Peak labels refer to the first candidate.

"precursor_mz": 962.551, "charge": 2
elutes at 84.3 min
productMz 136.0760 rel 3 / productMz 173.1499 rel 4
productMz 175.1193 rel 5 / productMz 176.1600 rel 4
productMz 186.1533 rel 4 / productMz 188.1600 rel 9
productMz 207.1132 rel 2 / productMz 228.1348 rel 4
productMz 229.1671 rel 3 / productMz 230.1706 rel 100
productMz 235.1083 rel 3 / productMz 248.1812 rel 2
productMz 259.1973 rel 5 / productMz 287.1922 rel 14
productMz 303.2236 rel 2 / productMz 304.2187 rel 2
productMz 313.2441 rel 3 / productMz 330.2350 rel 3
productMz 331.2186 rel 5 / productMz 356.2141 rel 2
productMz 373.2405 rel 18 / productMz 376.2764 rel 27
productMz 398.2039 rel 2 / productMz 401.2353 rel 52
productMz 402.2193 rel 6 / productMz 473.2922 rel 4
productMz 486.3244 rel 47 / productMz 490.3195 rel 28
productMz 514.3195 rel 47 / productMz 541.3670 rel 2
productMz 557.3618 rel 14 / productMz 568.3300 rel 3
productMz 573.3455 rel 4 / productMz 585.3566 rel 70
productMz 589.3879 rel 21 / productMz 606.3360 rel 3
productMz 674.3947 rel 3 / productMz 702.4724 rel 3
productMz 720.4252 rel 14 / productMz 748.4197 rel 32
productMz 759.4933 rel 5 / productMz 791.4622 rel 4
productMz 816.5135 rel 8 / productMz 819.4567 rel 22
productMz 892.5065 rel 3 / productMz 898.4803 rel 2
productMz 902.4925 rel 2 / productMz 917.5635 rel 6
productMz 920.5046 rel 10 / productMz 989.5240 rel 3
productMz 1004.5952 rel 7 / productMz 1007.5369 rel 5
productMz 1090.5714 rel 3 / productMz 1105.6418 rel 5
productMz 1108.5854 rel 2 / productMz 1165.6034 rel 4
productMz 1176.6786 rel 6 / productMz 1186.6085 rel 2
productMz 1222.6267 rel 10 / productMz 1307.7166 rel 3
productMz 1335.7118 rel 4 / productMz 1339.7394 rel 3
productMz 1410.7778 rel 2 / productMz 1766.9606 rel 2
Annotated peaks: 136.0760 [imm(Y)] | 207.1132 [internal AY-CO] | 228.1348 [internal NL] | 230.1706 [whole tag] | 235.1083 [internal AY] | 259.1973 [a1] | 287.1922 [b1] | 373.2405 [a2] | 376.2764 [y1] | 401.2353 [b2] | 473.2922 [y2-NH3] | 486.3244 [a3] | 490.3195 [y2] | 514.3195 [b3] | 557.3618 [a4] | 568.3300 [b4-NH3] | 585.3566 [b4] | 589.3879 [y3] | 702.4724 [y4] | 720.4252 [a5] | 748.4197 [b5] | 759.4933 [y5] | 791.4622 [a6] | 816.5135 [y6] | 819.4567 [b6] | 892.5065 [a7] | 902.4925 [b7-H2O] | 917.5635 [y7] | 920.5046 [b7] | 989.5240 [b8-H2O] | 1004.5952 [y8] | 1007.5369 [b8] | 1090.5714 [b9-H2O] | 1105.6418 [y9] | 1108.5854 [b9] | 1165.6034 [b10] | 1176.6786 [y10] | 1222.6267 [b11] | 1307.7166 [a12] | 1335.7118 [b12] | 1339.7394 [y11] | 1410.7778 [y12]
Proposed peptide: [+229.1629]-GNLAYATSTGGIVNK[+229.1629] (confidence 0.99)
Modified residues: a TMT 6/10/11-plex tag on the N-terminus and a TMT 6/10/11-plex tag on K15
Theoretical neutral mass: 1923.0831 Da
Cleavages seen: 14 of 14
Taxon: Mus musculus
Neutral mass: 1923.087 Da

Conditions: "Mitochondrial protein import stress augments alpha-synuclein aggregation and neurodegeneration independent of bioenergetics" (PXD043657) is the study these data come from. The sample comes from Mus musculus. Triton X-100 insoluble spinal cord fraction, EasyPep trypsin/Lys-C digestion, TMT labelling, pooled, high-pH reversed-phase fractionation into 8 fractions, 135 min nanoLC gradient, Orbitrap Fusion Lumos, MS2 at 50k resolution. Sample details: material: spinal cord, Triton X-100 insoluble fraction; extract: 0.5% Triton X-100 insoluble fraction. Proteolysis was carried out with trypsin. MS used: Orbitrap Fusion Lumos.